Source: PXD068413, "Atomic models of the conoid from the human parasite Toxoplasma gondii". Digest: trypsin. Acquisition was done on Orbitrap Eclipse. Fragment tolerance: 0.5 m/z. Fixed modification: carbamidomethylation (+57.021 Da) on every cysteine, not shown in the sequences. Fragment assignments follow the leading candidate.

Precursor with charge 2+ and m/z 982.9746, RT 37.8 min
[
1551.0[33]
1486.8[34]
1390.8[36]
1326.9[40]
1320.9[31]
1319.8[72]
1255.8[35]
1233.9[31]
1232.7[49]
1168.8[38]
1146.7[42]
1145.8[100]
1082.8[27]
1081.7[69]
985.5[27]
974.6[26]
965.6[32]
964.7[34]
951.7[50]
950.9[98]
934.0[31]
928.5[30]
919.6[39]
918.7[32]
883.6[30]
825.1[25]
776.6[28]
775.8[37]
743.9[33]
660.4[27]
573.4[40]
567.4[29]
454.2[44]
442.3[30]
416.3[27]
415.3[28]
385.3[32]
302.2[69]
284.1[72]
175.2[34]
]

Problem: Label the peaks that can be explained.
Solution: y3 +PIR 385.3 | y10 1145.8 | y10^2 573.4 | y11 +S 1232.7 | y12 +S 1319.8 | y13 +A 1390.8 | y14 +C 1551.0 | b3 +DSV 302.2 | b4 +L 415.3 | b3-H2O 284.1 | y1 or a2 175.2 | y5 or y12^2 660.4 | y10 M+1 1146.7 | y11 M+1 1233.9 | y12 M+1 1320.9

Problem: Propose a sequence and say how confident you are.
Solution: DSVLCASSPTSAEM(+15.99)KPIR, almost certain

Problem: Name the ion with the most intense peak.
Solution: m/z 1145.8 = y10; the last 10 residues (PTSAEMKPIR), charge 1+.

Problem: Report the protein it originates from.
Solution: Uncharacterized protein (TGME49_320015, A0A125YTB1), residues 175 to 192.

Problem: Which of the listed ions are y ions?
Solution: y3, y10, y11, y12, y13 and y14.

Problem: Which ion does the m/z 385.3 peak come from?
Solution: The ion at m/z 385.3 is y3, corresponding to the last 3 residues (PIR), charge 1+.